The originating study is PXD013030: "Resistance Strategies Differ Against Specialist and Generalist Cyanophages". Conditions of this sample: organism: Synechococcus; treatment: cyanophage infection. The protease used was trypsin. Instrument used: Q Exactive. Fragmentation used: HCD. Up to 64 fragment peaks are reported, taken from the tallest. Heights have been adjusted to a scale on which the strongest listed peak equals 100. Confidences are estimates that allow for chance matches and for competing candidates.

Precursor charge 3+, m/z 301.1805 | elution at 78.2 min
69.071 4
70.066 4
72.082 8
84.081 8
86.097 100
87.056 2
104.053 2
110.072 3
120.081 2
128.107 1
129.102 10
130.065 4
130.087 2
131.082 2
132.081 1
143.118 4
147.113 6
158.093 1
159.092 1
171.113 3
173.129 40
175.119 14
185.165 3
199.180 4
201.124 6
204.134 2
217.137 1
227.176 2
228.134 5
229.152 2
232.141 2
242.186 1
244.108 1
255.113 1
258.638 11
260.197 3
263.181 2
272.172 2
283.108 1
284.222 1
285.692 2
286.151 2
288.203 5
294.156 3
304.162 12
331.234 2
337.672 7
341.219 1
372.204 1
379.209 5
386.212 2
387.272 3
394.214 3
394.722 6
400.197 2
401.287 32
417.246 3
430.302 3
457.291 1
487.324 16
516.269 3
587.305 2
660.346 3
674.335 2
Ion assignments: {"175.119": "y(1)", "304.162": "y(2)", "417.246": "y(3)", "660.346": "y(5)", "394.722": "y(6) 2+", "242.186": "b(2)", "158.093": "y(1)-NH3", "286.151": "y(2)-H2O", "386.212": "y(6)-NH3 2+", "372.204": "int. KGW", "84.081": "Imm-K-NH3", "86.097": "Imm-L/I", "159.092": "Imm-W"}
Peptide call: LKGWIER
Reliability: 0.98
Runners-up: none
Calculated monoisotopic mass: 900.5181 Da
Explained intensity: 39%
Stretches of unproven order: G3-W4